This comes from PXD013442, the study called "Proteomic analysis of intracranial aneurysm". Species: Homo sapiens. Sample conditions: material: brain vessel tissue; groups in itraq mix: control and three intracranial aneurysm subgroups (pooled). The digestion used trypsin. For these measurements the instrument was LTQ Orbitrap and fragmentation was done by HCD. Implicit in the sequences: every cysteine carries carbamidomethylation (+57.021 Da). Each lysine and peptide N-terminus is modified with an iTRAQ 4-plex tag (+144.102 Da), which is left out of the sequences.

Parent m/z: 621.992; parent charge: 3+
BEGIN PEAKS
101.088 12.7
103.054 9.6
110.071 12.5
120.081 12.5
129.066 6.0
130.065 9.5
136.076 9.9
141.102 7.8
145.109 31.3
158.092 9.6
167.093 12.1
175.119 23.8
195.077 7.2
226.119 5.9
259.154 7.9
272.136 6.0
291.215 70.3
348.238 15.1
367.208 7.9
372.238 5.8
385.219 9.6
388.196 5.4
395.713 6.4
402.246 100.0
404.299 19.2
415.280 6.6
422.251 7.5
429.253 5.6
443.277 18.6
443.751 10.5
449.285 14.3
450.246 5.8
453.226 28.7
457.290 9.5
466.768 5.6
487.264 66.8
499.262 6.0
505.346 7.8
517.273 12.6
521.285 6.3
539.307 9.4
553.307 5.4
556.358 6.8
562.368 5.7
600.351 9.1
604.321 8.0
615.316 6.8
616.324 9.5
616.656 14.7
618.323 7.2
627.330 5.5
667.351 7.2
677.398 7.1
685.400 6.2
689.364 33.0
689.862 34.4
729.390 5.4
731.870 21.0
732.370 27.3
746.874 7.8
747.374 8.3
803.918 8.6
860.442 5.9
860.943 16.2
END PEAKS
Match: NLDIERPTYTN[+0.9840]LNR, 0.99
Modifications: deamidation on N11 | Molecular formula: C77[13C]3H130N23[15N]O27 | Backbone bonds with an ion: 9 of 13 | Precursor neutral mass: 1862.954 Da | Order taken from the database: R6-Y9, L12-N13
Peaks accounted for: 136.076 [immonium Y], 145.109 [intact tag], 158.092 [y1-NH3], 175.119 [y1], 259.154 [b1], 272.136 [y2-NH3], 372.238 [b2], 385.219 [y3-NH3], 402.246 [y3], 487.264 [b3], 499.262 [y4-H2O], 517.273 [y4], 600.351 [b4], 615.316 [b9-NH3++], 616.324 [prec-NH3+++], 616.656 [prec-NH3+++ M+1], 618.323 [y5], 689.364 [y11++], 689.862 [y11++ M+1], 729.390 [b5], 731.870 [b11++], 732.370 [b11++ M+1], 746.874 [y12++], 747.374 [y12++ M+1]